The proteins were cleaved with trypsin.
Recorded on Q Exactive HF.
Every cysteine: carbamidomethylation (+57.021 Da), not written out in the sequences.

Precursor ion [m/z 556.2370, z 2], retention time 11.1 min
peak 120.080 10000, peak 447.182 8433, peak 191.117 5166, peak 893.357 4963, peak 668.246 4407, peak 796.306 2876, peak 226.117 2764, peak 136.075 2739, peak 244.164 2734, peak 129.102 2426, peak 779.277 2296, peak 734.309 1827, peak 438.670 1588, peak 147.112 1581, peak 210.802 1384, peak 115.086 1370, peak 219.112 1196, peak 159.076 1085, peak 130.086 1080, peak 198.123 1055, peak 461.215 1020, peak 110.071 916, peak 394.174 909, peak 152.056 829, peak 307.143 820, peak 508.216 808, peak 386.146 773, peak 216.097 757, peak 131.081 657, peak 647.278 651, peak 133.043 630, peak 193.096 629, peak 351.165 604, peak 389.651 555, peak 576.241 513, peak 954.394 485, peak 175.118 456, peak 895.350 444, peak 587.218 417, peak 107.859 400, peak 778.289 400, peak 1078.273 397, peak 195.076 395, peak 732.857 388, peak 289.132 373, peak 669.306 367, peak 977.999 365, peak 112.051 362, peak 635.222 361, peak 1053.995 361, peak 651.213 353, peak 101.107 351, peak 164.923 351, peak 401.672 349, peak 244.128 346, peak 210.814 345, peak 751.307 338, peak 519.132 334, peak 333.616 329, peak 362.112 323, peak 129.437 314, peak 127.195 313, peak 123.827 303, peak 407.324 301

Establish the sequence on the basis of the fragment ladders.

The precursor at m/z 556.2370 with charge 2+ has a neutral mass of 1110.459 Da.

Starting from water plus a proton (19.018), the y series reads from the C-terminus:
y1 147.112: +128.094 = K
y2 307.143: +160.031 = C(+57.02)
y3 394.174: +87.031 = S
y4 508.216: +114.042 = N
y5 668.246: +160.030 = C(+57.02)
y6 796.306: +128.060 = Q
y7 893.357: +97.051 = P
MH+ minus the last y ion: 218.11 = a gap that fits A + F (order open)

These singly charged ions give only part of the sequence: [218.11 Da]PQCNSCK.

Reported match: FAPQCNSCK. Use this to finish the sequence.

218.11: FA, 218.106 by calculation
Its calculated mass is 1110.459 Da, and the precursor gives 1110.459.

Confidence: 0.99
Fragment annotation: imm K = 101.107; imm F = 120.080; y1-H2O = 129.102; y1-NH3 = 130.086; imm C(cam) = 133.043; y1 = 147.112; a2 = 191.117; int(PQ-CO) = 198.123; b2 = 219.112; int(PQ) = 226.117; y2-H2O = 289.132; y2 = 307.143; int(CNS) = 362.112; int(PQC) = 386.146; y6-H2O++ = 389.651; y3 = 394.174; y7-NH3++ = 438.670; y7++ = 447.182; y4 = 508.216; int(PQCNS) = 587.218; y5 = 668.246; y6-H2O = 778.289; y6-NH3 = 779.277; y6 = 796.306; y7 = 893.357